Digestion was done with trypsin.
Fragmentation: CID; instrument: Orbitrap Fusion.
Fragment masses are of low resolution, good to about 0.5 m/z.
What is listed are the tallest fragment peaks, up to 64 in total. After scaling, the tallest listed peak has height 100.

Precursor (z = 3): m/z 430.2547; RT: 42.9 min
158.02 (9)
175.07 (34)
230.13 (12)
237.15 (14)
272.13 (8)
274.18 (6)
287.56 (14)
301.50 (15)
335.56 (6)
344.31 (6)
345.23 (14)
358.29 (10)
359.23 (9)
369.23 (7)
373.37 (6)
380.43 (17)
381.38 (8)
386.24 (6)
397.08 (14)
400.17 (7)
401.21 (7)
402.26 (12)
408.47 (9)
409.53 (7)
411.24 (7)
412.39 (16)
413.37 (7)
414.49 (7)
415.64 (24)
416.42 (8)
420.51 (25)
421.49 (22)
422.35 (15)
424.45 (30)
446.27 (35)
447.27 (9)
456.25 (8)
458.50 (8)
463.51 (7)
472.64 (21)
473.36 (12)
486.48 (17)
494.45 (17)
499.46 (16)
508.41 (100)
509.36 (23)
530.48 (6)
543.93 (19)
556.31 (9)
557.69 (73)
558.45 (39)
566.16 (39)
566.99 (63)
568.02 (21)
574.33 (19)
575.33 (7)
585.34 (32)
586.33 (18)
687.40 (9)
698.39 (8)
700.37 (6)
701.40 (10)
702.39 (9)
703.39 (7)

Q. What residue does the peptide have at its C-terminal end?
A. Residue: arginine (R).

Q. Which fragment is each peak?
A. 175.07 y1 +R; 274.18 y2 +V; 345.23 y3 +A; 446.27 y4 +T; 287.56 y5++ +Q; 687.40 y6 +I; 344.31 y6++; 473.36 b2 +[+229.1629]-SR; 237.15 b2++; 358.29 b4++ +EI; 472.64 b6++ +QT; 508.41 b7++ +A; 557.69 b8++ +V; 456.25 b2-NH3; 585.34 b3-NH3; 499.46 b7-H2O++; 574.33 y5 or a3; 424.45 precursor-H2O+++; 447.27 y4 13C

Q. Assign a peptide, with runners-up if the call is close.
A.
1) [+229.1629]-SREIQTAVR (99%)

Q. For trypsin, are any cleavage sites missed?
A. No cut occurred after R2, so the count is 1.

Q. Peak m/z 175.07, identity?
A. Assignment for m/z 175.07: y1, i.e. the last residue (R), charge 1+.

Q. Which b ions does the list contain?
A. b2, b4, b6, b7 and b8.

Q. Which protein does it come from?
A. Histone H2B type 1-D (H2BC5, P58876), residues 92 to 100 (shared; other genes: 13).